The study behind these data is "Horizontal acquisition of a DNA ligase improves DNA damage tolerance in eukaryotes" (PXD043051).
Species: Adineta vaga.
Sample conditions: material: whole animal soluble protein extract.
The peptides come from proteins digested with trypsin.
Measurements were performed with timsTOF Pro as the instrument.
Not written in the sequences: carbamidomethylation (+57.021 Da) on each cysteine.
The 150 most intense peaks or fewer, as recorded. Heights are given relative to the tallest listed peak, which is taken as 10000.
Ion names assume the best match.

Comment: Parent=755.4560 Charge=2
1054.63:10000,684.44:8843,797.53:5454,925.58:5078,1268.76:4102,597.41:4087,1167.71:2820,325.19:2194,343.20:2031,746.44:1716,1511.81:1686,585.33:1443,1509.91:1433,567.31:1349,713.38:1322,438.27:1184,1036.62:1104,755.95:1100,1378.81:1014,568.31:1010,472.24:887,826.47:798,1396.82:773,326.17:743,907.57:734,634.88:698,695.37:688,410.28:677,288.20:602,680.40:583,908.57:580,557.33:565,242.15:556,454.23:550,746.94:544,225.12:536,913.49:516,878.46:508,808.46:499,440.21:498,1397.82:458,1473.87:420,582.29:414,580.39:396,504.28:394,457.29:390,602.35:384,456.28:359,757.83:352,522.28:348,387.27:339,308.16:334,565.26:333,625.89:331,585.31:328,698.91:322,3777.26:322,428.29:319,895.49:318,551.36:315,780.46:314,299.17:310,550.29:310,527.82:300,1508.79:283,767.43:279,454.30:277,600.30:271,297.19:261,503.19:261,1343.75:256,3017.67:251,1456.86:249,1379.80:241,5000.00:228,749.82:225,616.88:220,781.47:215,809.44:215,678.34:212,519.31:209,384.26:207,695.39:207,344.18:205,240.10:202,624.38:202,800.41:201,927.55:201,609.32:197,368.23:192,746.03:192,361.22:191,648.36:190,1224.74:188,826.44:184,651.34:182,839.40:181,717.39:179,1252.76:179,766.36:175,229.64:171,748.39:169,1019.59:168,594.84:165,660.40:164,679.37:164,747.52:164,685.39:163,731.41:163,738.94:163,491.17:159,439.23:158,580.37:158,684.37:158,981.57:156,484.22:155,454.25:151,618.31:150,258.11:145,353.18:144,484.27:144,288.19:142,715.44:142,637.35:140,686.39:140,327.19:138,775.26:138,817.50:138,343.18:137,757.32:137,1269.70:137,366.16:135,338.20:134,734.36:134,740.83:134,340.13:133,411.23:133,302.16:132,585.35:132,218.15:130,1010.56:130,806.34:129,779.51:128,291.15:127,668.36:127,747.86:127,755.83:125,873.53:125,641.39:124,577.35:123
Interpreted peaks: 288.20 [y2 +LR] | 387.27 [y3 +V] | 597.41 [y5 +PL] | 684.44 [y6 +S] | 797.53 [y7 +L] | 925.58 [y8 +Q] | 1054.63 [y9 +E] | 527.82 [y9++] | 1167.71 [y10 +I] | 1268.76 [y11 +T] | 634.88 [y11++] | 1396.82 [y12 +Q] | 698.91 [y12++] | 242.15 [b2 +LQ] | 343.20 [b3 +T] | 456.28 [b4 +I] | 585.33 [b5 +E] | 713.38 [b6 +Q] | 826.47 [b7 +L] | 913.49 [b8 +S] | 1010.56 [b9 +P] | 580.39 [y5-NH3] | 779.51 [y7-H2O] | 907.57 [y8-H2O] | 1036.62 [y9-H2O] | 1378.81 [y12-H2O] | 225.12 [b2-NH3] | 325.19 [b3-H2O] | 326.17 [b3-NH3] | 438.27 [b4-H2O] | 567.31 [b5-H2O] | 695.37 [b6-H2O] | 808.46 [b7-H2O] | 809.44 [b7-NH3] | 895.49 [b8-H2O] | 428.29 [a4] | 557.33 [a5] | 685.39 [a6] | 746.44 [p-H2O++] | 1509.91 [p] | 240.10 [internal-EQ-H2O] | 258.11 [internal-EQ] | 344.18 [internal-TIE] | 472.24 [internal-QTIE] | 568.31 [b5-H2O isotope] | 686.39 [a6 isotope] | 746.94 [p-H2O++ isotope] | 908.57 [y8-H2O isotope] | 1379.80 [y12-H2O isotope] | 1397.82 [y12 isotope]
Proposed sequence: LQTIEQLSPLVLR
Confidence: 99%